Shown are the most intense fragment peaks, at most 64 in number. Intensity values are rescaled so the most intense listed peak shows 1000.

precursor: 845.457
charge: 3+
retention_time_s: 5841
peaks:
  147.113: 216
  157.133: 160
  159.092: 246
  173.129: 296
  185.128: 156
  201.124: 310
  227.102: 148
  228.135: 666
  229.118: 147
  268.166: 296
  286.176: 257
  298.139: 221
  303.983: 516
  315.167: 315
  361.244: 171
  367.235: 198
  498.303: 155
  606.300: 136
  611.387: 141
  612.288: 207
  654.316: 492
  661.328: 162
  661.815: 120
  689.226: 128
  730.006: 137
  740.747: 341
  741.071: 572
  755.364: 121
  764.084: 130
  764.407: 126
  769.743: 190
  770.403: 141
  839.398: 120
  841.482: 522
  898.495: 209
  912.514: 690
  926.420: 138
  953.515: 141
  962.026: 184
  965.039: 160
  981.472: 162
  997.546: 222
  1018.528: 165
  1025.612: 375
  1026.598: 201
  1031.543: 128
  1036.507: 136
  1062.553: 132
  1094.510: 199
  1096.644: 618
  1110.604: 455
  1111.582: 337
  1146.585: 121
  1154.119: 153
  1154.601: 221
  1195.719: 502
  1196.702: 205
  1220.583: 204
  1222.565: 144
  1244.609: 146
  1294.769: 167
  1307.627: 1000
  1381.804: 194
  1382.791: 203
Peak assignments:
147.113 → y1
157.133 → int AL-CO
173.129 → int LS-CO
185.128 → int AL
201.124 → int LS
227.102 → int PE
228.135 → b2
268.166 → int SVV-H2O
286.176 → int SVV
298.139 → b3-NH3
315.167 → b3
361.244 → y3
498.303 → y4
611.387 → y5
612.288 → b6
769.743 → y22^3
841.482 → y7
912.514 → y8
926.420 → b9
953.515 → y18-NH3^2
962.026 → y18^2
997.546 → y19^2
1025.612 → y9
1096.644 → y10
1110.604 → y21^2
1154.119 → y22^2
1195.719 → y11
1222.565 → b12-H2O
1294.769 → y12
1381.804 → y13
Best match: LNSPEAQEGNLSVVALATELHTIK
Est. probability: 0.99
Mods: none; Formula: C110H184N30O38; Monoisotopic mass: 2533.3388 Da; Backbone bonds with an ion: 16 of 23; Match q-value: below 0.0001; Protein match: Nesprin-2 (SYNE2, F1MF78); Location: 2659-2682; Precursor neutral mass: 2533.349 Da

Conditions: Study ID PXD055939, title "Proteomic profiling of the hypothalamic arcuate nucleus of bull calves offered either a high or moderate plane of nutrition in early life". Source organism: Bos taurus. Conditions of this sample: material: hypothalamic arcuate nucleus. Enzyme: trypsin. Instrument: Q Exactive HF, HCD.